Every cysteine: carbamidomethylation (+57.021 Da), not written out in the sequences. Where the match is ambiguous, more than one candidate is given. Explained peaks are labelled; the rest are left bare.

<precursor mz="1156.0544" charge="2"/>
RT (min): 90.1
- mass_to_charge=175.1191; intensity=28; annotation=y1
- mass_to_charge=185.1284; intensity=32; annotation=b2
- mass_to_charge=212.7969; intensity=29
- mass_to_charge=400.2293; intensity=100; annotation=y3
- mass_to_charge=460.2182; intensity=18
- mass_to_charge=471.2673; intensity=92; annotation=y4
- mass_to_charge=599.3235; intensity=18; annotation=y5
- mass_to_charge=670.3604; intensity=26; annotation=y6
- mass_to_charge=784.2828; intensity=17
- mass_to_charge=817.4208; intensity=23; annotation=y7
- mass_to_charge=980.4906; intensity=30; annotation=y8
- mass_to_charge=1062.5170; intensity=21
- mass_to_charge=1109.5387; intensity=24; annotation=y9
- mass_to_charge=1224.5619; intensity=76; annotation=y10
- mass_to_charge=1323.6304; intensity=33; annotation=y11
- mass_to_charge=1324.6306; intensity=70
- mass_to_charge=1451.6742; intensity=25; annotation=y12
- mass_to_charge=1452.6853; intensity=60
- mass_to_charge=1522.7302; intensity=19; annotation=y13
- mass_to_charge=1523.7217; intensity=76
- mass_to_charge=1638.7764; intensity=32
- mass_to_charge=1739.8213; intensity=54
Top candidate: ALLSGMTDAQVDEYFAQAPQR
Estimated probability: 99%
Molecular formula: C100H155N27O34S | Calculated monoisotopic mass: 2310.0950 Da | Error: -0.3 ppm | Cleavages seen: 13 of 20 | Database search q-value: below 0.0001 | Neutral mass: 2310.094 Da | Order taken from the database: A1-L2, L3-D8, P19-Q20

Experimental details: Species of origin: Microbacterium sp. Protein cleavage by trypsin. Source instrument: Q Exactive HF.